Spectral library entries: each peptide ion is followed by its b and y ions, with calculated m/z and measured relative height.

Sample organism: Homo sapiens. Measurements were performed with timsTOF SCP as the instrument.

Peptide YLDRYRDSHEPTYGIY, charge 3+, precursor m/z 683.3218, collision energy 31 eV
> 295.165:61 (y2)
> 515.250:50 (y4)
> 603.786:100 (b9^2)
> 668.307:48 (b10^2)
> 713.350:61 (y6)
> 767.358:66 (b12^2)
> 848.889:61 (b13^2)
> 877.400:78 (b14^2)
> 933.942:78 (b15^2)

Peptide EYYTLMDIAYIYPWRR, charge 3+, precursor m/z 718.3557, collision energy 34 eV
> 389.211:76 (y5^2)
> 619.346:72 (y9^2)
> 676.859:71 (y10^2)
> 742.379:100 (y11^2)
> 798.921:87 (y12^2)
> 849.445:50 (y13^2)
> 930.977:56 (y14^2)

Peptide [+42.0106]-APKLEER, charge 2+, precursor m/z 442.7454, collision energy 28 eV
> 304.162:14 (y2)
> 339.203:16 (b3)
> 433.204:34 (y3)
> 452.287:17 (b4)
> 546.288:100 (y4)
> 710.372:15 (b6)

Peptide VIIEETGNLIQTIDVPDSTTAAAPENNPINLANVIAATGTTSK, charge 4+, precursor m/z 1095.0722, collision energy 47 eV
> 335.193:89 (y3)
> 594.309:57 (y6)
> 665.346:78 (y7)
> 736.384:47 (y8)
> 849.468:65 (y9)
> 856.441:100 (b8)
> 1210.668:58 (b11)

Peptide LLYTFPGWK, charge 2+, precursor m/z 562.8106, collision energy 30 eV
> 333.192:89 (y2)
> 487.266:57 (y4)
> 634.335:71 (y5)
> 735.382:31 (y6)
> 898.446:100 (y7)